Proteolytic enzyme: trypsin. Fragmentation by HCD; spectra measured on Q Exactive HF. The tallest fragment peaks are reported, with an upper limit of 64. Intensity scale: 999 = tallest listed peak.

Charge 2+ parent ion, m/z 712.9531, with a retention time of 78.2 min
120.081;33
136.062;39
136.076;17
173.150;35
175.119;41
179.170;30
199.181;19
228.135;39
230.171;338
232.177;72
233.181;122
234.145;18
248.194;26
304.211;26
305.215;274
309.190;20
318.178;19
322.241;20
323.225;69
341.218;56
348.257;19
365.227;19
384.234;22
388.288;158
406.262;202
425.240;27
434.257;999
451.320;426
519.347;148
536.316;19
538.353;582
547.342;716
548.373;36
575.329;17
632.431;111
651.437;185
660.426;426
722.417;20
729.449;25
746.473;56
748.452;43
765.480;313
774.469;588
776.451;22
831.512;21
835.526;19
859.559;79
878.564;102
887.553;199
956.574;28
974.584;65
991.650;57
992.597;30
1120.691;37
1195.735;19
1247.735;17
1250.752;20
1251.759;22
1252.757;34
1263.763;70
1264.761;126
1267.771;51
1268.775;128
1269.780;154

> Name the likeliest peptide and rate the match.
(tmtpro)-ELINISK(tmtpro)
Certainty: 0.99
Next best: none

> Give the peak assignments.
228.135 -> IN internal | 305.215 -> intact tag | 341.218 -> LIN internal | 406.262 -> a1 | 434.257 -> b1 | 451.320 -> y1 | 519.347 -> a2 | 538.353 -> y2 | 547.342 -> b2 | 632.431 -> a3 | 651.437 -> y3 | 660.426 -> b3 | 746.473 -> a4 | 748.452 -> y4-NH3 | 765.480 -> y4 | 774.469 -> b4 | 859.559 -> a5 | 878.564 -> y5 | 887.553 -> b5 | 956.574 -> b6-H2O | 974.584 -> b6 | 991.650 -> y6

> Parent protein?
DNA-directed RNA polymerase II subunit RPB1 (Polr2a, P08775), residues 1126 to 1132.

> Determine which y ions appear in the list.
y1, y2, y3, y4, y5 and y6.